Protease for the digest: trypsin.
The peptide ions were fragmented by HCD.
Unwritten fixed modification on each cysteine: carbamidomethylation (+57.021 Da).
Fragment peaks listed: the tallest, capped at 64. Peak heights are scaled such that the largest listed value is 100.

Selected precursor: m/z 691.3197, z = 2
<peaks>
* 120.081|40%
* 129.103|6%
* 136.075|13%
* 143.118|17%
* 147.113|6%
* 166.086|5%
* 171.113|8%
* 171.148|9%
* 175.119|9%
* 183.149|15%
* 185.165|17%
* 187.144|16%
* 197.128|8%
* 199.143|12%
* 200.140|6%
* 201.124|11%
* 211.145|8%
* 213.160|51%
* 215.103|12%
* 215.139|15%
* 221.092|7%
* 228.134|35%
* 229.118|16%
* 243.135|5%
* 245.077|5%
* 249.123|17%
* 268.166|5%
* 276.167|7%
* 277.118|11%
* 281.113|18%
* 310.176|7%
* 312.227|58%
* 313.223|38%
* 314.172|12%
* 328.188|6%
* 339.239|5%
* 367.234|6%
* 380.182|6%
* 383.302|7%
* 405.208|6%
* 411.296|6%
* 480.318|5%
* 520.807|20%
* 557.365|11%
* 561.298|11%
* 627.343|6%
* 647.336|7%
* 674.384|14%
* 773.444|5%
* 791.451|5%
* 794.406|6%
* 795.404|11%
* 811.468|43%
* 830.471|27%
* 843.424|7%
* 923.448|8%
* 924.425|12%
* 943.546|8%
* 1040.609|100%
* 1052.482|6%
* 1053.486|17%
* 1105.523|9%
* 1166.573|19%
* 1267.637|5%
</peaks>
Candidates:
1. FEFDGVEYTFK (90%)
PTMs: none
Calculated monoisotopic mass: 1380.6238 Da
Precursor error: +0.8 ppm
Share of listed intensity explained: 11%
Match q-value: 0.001
Measured neutral mass: 1380.625 Da
Order not shown by the fragments: F1-E2, F3-D4, G5-F10
Peak annotations:
120.08 F immonium
129.10 y1-H2O
136.08 Y immonium
147.11 y1
249.12 a2
277.12 b2
843.42 y7
1105.52 y9